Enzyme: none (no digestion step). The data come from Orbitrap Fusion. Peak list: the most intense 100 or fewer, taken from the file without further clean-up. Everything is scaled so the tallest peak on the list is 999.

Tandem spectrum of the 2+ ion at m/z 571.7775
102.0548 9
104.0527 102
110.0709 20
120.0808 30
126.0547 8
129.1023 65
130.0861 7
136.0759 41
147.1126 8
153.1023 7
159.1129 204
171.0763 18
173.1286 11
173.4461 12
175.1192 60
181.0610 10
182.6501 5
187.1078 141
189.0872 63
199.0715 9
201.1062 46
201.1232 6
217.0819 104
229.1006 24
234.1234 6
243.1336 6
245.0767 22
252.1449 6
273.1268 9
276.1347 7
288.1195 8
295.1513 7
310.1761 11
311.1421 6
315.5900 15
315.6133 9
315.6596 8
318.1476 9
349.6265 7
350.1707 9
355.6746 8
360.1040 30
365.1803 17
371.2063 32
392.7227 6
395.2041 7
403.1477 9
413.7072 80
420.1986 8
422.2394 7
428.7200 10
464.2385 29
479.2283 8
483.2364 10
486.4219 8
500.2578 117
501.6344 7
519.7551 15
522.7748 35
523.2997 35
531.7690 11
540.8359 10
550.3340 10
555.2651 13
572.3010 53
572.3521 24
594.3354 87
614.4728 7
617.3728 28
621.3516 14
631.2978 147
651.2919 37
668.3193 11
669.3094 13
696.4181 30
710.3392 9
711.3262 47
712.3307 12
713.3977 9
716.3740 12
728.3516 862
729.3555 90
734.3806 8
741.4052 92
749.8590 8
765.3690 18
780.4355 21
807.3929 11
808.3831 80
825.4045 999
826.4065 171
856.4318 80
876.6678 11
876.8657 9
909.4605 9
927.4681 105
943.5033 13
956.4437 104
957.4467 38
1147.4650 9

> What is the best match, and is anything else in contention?
#1 SVMPPMSTHR: almost certain, 99%

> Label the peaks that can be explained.
104.0527: imm. M | 110.0709: imm. H | 159.1129: a2 | 171.0763: internal-ST-18 | 175.1192: y1 | 187.1078: b2 | 189.0872: internal-ST | 201.1062: internal-MP-28 | 229.1006: internal-MP | 295.1513: y2-17 | 318.1476: b3 | 355.6746: y6-18^2 | 483.2364: y4-17 | 500.2578: y4 | 631.2978: y5 | 651.2919: internal-PPMSTH | 710.3392: y6-18 | 711.3262: y6-17 | 712.3307: y6-17 isotope | 728.3516: y6 | 729.3555: y6 isotope | 807.3929: y7-18 | 808.3831: y7-17 | 825.4045: y7 | 826.4065: y7 isotope | 956.4437: y8 | 957.4467: y8 isotope

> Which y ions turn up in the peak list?
y1, y4, y5, y6, y7 and y8.